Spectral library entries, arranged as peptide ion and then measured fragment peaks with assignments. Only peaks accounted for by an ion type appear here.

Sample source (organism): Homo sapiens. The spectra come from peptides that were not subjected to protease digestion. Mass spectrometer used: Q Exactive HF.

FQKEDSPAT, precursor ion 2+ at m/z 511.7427
74.0608 17 imm T
84.0451 3 imm E-18
84.0816 21 imm K-17
102.0556 10 y1-18
120.0660 63 y1
120.0812 100 imm F
141.1028 7 internal-PA-28
169.0975 18 internal-PA
173.0926 10 y2-18
259.1075 13 b2-17
270.1451 19 y3-18
276.1346 34 b2
288.1556 19 y3
452.2173 16 b8(2+)
460.2043 13 internal-KEDS
502.7402 4 precursor-18(2+)
533.2725 3 b4
648.2961 3 b5
717.3218 20 b6-18
735.3308 45 b6
747.3556 23 y7
804.3901 8 a7
814.3723 18 b7-18
832.3845 23 b7
903.4274 5 b8
Est. probability: 99%

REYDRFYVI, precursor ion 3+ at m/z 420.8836
120.0813 6 imm F
132.1023 27 y1
136.0761 15 imm Y
564.2405 2 b4
565.2784 4 b8(2+)
720.3426 42 b5
850.3850 5 b6-17
867.4160 18 b6
1002.4813 100 a7
1030.4756 83 b7
Est. probability: 98%

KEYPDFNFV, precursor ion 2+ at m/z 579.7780
84.0814 14 imm K-17
87.0559 8 imm N
101.1077 3 a1
118.0865 17 y1
120.0809 100 imm F
136.0758 5 imm Y
213.0871 6 internal-PD
234.1239 4 internal-FN-28
240.1341 7 b2-18
247.1433 4 y2-18
258.1446 4 b2
262.1184 7 internal-FN
265.1544 18 y2
360.1548 4 internal-PDF
376.1507 1 internal-YPD
403.1969 6 b3-18
404.1798 1 b3-17
421.2075 21 b3
474.1973 13 internal-PDFN
621.2670 6 internal-PDFNF
633.2875 23 b5
721.3187 9 y6-17
738.3470 3 y6
762.3455 2 b6-18
780.3544 19 b6
876.3879 4 b7-18
877.3732 17 b7-17
884.3816 1 y7-17
894.3989 46 b7
1024.4385 3 b8-17
1041.4641 6 b8
Est. probability: 99%